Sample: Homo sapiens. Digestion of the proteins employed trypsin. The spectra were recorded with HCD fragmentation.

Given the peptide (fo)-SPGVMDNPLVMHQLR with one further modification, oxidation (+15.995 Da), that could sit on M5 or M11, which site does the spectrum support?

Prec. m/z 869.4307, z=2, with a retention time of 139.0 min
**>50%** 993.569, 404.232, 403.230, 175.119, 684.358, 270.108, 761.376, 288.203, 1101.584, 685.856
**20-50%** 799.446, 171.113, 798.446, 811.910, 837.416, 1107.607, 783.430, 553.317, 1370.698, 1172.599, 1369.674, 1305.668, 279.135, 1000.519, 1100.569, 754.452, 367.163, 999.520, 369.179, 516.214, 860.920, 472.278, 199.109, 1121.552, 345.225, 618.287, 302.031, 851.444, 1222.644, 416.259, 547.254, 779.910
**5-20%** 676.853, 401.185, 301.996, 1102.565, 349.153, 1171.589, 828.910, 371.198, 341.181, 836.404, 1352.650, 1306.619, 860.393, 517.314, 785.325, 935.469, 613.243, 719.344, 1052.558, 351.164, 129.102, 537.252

The assignment to M5 agrees with y5 at 684.358, y8 at 993.569 and y9 at 1107.607, while the assignment to M11 does not. The location is M5: (fo)-SPGVM(ox)DNPLVMHQLR.

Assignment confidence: strong, 85%
Ions assigned:
175.119: y1
270.108: b3
288.203: y2
341.181: a4
351.164: b4-H2O
369.179: b4
401.185: internal PGVM(ox)
416.259: y3
516.214: b5
553.317: y4
684.358: y5
779.910: y14-CH4SO^2
783.430: y6
811.910: y14^2
860.920: prec-NH3^2
993.569: y8
1107.607: y9
1222.644: y10
1305.668: y11-CH4SO
1352.650: y11-NH3
1369.674: y11